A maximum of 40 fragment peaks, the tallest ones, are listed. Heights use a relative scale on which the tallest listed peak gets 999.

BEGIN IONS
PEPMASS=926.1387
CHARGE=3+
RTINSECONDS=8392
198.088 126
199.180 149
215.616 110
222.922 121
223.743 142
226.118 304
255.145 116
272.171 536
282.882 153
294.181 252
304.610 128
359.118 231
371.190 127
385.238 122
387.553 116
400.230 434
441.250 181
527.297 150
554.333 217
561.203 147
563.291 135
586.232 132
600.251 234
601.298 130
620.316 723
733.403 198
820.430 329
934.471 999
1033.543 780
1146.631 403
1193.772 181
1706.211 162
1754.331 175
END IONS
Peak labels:
272.17 y2
400.23 y3
563.29 y4
620.32 y5
733.40 y6
820.43 y7
934.47 y8
1033.54 y9
1146.63 y10
255.15 y2-NH3
226.12 QP internal
371.19 QLE internal
Call: AILDSAGSAVQLEC[+57.0215]SQIVNSLGYQPR 90%
Modified residues: carbamidomethylation on C14
Formula: C118H194N34O41S
Monoisotopic mass: 2775.3861 Da
Intensity explained: 60%
Cleavages seen: 9 of 25
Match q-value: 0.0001
Protein match: Poly [ADP-ribose] polymerase (LOC115581324, A0A671UDR1)
Residues: 1297-1322
Protein's organism: Sparus aurata
Neutral mass: 2775.394 Da

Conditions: Biological source: Sparus aurata. Conditions of this sample: material: skin mucus; treatment: hypoxia. Peptides were produced with trypsin as the protease. Mass spectrometer used: Q Exactive.